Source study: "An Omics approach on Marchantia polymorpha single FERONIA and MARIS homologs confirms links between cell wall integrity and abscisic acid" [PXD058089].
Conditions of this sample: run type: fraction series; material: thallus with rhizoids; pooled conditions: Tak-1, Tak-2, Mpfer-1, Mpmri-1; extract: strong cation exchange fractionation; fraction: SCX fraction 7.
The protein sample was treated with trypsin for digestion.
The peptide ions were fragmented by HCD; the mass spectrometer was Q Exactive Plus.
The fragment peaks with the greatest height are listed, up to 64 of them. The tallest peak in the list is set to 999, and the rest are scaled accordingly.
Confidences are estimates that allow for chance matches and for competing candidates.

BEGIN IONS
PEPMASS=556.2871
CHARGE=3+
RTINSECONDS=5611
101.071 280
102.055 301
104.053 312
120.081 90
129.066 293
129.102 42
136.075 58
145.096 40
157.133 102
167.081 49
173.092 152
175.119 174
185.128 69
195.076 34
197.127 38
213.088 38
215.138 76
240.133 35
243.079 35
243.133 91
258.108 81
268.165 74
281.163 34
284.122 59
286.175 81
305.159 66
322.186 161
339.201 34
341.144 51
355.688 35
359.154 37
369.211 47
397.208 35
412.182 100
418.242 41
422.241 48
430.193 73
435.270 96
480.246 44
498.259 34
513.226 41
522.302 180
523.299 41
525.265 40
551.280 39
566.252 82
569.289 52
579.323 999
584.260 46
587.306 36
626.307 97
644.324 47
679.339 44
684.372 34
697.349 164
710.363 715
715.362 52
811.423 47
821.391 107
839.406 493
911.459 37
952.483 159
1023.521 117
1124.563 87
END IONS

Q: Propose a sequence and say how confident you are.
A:
1) GAETALTALEMGSLFR [0.99]

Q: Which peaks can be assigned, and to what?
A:
101.071	a2+
102.055	Imm-E
104.053	Imm-M
120.081	Imm-F
129.066	b2+
145.096	int TA-CO
157.133	int AL-CO
173.092	int TA
175.119	y1+
185.128	int AL
197.127	int LT-H2O
215.138	int LT
243.133	int LE
258.108	b3+
268.165	int TAL-H2O
281.163	y5-H2O++
286.175	int TAL
305.159	y2-NH3+
322.186	y2+
341.144	b4-H2O+
355.688	y6++
359.154	b4+
412.182	b5-H2O+
418.242	y3-NH3+
430.193	b5+
435.270	y3+
522.302	y4+
525.265	b6-H2O+
579.323	y5+
626.307	b7-H2O+
644.324	b7+
697.349	b8-H2O+
710.363	y6+
715.362	b8+
821.391	y7-H2O+
839.406	y7+
952.483	y8+
1023.521	y9+
1124.563	y10+

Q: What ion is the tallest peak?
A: The peak at m/z 579.323 is the ion y5+, which here means the last 5 residues (GSLFR), charge 1+.

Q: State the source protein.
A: 6,7-dimethyl-8-ribityllumazine synthase (AXG93_3042s1060, A0A176VSP5), residues 207 to 222.